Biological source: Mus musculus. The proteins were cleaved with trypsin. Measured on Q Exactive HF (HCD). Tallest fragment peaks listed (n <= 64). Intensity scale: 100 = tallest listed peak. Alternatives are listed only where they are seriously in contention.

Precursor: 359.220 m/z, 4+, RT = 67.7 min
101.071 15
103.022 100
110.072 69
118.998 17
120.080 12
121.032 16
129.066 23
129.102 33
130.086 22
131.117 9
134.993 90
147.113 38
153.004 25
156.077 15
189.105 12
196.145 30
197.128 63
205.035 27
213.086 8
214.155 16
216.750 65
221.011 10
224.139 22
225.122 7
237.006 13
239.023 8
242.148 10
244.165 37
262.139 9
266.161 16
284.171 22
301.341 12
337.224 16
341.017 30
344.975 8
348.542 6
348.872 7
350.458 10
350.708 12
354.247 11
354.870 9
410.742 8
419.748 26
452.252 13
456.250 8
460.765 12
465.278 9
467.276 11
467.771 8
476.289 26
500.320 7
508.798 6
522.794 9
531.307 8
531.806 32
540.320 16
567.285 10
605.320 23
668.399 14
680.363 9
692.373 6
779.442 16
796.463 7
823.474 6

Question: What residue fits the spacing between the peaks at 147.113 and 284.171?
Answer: The step is 137.058; histidine (H) has residue mass 137.059 and matches it.

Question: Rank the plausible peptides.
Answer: QILQLARDLVHK (high)

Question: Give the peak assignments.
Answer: y1 +K at 147.11, y2 +H at 284.17, y7(2+) at 419.75, y8(2+) +L at 476.29, y9(2+) +Q at 540.32, b2 +QI at 242.15, y1-H2O at 129.10, y1-NH3 at 130.09, y2-H2O at 266.16, y7-H2O(2+) at 410.74, y8-NH3(2+) at 467.77, y9-H2O(2+) at 531.31, y9-NH3(2+) at 531.81, b2-H2O at 224.14, b2-NH3 at 225.12, b3-H2O at 337.22, b4-H2O at 465.28, b8-H2O(2+) at 460.77, a1 at 101.07, a2 at 214.16, Imm-H at 110.07

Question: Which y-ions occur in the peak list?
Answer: y1, y2, y7, y8 and y9.

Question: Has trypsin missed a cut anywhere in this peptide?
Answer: 1 missed: after R7.

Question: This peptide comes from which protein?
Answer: Small G protein signaling modulator 1 (Sgsm1, Q8BPQ7), residues 1074 to 1085.